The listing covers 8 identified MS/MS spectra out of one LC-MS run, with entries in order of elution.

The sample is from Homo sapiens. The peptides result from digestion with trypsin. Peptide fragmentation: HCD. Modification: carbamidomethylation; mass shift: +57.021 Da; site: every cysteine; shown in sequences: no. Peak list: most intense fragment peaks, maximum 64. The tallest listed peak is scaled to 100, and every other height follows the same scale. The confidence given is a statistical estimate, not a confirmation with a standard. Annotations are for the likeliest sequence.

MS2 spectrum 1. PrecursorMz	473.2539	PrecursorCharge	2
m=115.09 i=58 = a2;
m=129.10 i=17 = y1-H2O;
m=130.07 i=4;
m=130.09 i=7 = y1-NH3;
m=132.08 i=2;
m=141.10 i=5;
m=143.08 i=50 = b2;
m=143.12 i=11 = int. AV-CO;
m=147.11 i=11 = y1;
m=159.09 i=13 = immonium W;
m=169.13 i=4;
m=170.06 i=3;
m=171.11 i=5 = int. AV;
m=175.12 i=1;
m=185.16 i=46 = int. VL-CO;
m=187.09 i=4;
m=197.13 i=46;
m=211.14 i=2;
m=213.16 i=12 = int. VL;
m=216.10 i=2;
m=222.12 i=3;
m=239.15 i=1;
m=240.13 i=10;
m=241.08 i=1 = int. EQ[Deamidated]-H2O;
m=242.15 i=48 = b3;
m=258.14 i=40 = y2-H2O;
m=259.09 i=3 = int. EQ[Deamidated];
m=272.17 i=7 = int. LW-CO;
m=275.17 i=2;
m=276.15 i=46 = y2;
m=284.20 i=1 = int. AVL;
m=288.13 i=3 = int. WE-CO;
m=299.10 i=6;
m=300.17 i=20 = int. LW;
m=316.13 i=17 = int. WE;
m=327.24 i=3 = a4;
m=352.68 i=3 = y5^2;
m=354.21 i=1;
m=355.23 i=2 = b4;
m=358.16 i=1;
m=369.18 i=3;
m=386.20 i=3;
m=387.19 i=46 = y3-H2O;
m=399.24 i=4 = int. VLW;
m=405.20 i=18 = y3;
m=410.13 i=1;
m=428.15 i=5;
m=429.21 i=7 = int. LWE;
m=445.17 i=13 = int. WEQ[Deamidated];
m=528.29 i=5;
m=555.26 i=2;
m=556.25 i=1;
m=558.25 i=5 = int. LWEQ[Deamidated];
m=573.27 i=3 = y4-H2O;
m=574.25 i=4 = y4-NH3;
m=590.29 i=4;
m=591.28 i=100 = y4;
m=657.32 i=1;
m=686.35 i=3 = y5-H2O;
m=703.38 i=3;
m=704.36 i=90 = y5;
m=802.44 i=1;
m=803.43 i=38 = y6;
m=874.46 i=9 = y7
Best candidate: AAVLWEQ[Deamidated]K, very high
Modifications: deamidation on Q7
Matched intensity: 86%
Backbone bonds with an ion: 7 of 7
Measured neutral mass: 944.493 Da

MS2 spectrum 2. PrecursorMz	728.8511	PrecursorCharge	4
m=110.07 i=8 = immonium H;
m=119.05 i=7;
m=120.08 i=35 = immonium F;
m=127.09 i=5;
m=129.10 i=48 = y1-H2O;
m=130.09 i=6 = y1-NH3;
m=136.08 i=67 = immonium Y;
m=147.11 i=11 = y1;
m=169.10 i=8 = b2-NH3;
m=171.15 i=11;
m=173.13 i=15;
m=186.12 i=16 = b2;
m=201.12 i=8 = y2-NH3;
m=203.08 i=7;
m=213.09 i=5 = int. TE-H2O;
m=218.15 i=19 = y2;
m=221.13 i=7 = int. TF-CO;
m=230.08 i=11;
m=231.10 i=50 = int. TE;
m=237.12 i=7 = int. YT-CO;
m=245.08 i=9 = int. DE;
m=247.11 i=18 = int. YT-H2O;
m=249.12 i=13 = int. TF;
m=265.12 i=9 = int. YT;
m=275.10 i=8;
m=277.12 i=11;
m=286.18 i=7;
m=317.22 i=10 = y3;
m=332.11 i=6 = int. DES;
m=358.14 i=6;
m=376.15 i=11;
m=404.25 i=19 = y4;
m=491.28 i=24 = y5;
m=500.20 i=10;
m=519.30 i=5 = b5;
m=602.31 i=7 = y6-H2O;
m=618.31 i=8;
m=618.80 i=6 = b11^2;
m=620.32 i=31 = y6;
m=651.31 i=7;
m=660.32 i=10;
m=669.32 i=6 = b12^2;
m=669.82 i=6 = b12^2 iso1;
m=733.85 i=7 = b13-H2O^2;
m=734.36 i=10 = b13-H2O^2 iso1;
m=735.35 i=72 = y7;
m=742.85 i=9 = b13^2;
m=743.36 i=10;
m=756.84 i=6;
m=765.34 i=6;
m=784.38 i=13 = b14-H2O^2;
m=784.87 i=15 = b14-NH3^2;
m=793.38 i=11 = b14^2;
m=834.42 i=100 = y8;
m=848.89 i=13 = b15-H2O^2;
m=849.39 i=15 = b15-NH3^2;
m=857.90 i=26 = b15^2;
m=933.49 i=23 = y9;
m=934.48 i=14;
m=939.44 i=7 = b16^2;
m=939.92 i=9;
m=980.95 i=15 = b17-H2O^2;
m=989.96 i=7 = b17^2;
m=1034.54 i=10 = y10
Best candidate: GKPVHHFMNTSTFTEYTVVDESSVAK picked at isotope +1, high
Modifications: none
Matched intensity: 82%
Backbone bonds with an ion: 17 of 25
Measured neutral mass: 2911.375 Da (M+1 peak)

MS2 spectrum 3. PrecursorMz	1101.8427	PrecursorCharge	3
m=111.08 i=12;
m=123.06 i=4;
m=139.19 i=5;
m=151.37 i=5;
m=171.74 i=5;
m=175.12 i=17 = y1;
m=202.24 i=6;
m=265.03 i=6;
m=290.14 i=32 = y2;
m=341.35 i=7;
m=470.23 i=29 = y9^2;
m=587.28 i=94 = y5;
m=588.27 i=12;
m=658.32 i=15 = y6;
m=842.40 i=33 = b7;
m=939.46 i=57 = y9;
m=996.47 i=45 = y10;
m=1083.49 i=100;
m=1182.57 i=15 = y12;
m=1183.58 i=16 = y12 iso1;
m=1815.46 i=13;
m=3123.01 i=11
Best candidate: NQDEINKNVMSAFGLTDDQVSGPPSAPAEDR picked at isotope +1, high
Modifications: none
Matched intensity: 65%
Backbone bonds with an ion: 8 of 30
Measured neutral mass: 3302.506 Da (M+1 peak)

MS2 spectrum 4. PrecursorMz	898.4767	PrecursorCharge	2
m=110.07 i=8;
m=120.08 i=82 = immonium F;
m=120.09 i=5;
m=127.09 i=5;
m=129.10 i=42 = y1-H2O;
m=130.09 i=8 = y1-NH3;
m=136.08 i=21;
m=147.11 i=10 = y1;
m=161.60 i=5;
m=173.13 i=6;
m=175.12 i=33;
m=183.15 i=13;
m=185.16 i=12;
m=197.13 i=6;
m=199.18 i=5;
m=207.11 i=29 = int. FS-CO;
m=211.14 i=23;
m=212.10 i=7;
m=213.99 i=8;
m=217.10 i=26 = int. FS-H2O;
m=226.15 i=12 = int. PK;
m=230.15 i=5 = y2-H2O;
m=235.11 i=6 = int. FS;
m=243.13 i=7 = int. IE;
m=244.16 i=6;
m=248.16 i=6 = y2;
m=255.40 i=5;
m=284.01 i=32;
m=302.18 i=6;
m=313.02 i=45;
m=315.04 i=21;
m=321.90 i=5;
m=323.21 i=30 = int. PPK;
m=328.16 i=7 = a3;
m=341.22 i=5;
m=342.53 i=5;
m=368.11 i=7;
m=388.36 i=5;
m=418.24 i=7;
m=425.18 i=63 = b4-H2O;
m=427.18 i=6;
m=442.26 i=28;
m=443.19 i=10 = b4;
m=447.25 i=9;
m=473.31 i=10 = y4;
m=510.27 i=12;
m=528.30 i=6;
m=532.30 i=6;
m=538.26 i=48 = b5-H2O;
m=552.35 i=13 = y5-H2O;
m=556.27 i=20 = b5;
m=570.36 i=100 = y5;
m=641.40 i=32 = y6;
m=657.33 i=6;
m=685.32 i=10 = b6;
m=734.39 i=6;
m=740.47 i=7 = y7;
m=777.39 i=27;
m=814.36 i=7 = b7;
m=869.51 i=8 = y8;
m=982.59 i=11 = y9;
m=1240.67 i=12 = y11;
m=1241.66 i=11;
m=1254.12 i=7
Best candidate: [Gln->pyro-Glu]-QPFSIEEIEVAPPKTK, very high
Modifications: cyclisation to pyroglutamate on the N-terminus
Matched intensity: 59%
Backbone bonds with an ion: 11 of 15
Measured neutral mass: 1794.939 Da

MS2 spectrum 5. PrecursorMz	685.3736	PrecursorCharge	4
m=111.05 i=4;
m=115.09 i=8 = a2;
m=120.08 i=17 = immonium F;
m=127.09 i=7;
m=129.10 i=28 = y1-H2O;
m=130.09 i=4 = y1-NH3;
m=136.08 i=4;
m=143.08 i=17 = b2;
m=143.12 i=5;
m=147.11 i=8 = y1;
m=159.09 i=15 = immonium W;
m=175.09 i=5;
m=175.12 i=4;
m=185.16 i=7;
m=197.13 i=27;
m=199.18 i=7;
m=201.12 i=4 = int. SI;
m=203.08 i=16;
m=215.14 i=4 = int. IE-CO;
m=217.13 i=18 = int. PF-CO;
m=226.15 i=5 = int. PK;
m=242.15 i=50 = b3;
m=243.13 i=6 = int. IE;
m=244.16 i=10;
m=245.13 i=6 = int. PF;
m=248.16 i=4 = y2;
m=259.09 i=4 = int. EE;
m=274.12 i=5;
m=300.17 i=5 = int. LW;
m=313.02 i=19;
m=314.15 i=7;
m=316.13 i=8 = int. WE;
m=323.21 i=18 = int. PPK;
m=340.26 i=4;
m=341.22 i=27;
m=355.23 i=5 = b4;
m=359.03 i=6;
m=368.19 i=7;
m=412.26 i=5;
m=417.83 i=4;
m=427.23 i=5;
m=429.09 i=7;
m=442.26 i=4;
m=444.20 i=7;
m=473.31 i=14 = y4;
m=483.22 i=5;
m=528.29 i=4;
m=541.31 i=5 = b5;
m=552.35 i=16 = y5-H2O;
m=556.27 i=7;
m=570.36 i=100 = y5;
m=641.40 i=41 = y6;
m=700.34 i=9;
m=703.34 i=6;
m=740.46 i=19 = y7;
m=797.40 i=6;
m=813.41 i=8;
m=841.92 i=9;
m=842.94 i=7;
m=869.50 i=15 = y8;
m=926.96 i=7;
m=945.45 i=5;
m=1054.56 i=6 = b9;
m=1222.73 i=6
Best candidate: AAVLWEQKQPFSIEEIEVAPPKTK, very high
Modifications: none
Matched intensity: 61%
Backbone bonds with an ion: 12 of 23
Measured neutral mass: 2737.465 Da

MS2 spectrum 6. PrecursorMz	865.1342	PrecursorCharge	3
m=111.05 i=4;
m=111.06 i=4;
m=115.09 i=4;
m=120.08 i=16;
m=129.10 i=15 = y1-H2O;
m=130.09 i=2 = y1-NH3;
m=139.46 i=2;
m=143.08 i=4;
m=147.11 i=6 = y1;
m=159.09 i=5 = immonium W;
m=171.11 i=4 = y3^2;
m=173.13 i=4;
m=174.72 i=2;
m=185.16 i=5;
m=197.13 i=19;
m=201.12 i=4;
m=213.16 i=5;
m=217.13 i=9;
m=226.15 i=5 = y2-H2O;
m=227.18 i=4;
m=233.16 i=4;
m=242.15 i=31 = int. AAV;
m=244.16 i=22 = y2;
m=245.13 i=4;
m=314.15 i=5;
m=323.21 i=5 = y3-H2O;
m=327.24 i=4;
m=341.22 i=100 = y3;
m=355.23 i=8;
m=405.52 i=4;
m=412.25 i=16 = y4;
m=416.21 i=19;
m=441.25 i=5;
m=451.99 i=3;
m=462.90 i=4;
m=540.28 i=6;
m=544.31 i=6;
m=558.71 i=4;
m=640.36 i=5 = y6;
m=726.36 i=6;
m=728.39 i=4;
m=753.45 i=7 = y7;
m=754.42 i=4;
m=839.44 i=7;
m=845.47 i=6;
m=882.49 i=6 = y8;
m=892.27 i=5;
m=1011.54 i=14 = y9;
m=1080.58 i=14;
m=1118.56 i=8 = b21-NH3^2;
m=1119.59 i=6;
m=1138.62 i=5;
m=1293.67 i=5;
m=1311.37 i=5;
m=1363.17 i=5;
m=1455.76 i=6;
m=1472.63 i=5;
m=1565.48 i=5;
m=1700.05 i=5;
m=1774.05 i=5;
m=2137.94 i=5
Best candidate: CKAAVAWEAGKPLSIEEIEVAPPK, high
Modifications: only the fixed ones
Matched intensity: 49%
Backbone bonds with an ion: 8 of 23
Measured neutral mass: 2592.381 Da

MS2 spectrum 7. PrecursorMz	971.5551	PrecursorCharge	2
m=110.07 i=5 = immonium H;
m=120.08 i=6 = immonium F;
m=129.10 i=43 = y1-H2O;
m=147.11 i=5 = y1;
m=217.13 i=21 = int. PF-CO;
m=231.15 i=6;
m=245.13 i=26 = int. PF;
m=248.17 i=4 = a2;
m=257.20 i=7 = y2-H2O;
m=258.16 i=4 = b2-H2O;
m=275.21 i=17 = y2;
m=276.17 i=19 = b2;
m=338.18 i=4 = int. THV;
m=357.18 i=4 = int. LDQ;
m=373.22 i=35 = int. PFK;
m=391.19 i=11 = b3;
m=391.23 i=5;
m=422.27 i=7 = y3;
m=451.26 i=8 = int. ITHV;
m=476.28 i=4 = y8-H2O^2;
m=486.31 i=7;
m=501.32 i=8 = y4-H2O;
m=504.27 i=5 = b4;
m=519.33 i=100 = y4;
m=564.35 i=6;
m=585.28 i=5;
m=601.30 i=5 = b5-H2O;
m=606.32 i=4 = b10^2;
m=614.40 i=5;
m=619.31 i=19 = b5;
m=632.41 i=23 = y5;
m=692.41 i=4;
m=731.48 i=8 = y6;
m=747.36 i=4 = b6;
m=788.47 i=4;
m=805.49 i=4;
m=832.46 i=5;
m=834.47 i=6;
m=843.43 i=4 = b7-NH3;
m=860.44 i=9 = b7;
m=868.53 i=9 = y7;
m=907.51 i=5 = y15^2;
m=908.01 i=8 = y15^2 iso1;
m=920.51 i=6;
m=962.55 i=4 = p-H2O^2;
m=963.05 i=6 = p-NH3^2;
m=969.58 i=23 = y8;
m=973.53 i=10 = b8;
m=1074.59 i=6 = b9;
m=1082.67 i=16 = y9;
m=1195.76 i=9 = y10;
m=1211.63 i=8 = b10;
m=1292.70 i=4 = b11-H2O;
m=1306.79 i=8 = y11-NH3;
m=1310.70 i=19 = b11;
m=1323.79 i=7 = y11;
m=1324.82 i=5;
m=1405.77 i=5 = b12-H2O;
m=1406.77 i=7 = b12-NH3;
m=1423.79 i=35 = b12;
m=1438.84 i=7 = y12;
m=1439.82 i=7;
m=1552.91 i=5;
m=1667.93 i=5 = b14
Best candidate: KFDLDQLITHVLPFKK, very high
Modifications: none
Matched intensity: 89%
Backbone bonds with an ion: 15 of 15
Measured neutral mass: 1941.096 Da

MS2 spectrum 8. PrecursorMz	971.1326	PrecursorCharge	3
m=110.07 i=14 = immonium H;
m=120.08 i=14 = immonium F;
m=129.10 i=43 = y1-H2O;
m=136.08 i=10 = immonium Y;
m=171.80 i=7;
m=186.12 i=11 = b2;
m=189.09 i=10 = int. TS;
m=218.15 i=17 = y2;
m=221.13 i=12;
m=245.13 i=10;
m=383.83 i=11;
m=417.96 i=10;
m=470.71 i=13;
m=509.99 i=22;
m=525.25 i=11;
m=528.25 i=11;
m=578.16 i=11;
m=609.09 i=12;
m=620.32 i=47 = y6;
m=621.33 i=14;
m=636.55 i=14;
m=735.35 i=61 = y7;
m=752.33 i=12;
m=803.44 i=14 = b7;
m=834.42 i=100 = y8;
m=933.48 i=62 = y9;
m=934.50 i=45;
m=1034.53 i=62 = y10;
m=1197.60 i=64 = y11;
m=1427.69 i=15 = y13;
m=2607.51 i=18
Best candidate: GKPVHHFMNTSTFTEYTVVDESSVAK, high
Modifications: none
Matched intensity: 70%
Backbone bonds with an ion: 10 of 25
Measured neutral mass: 2910.376 Da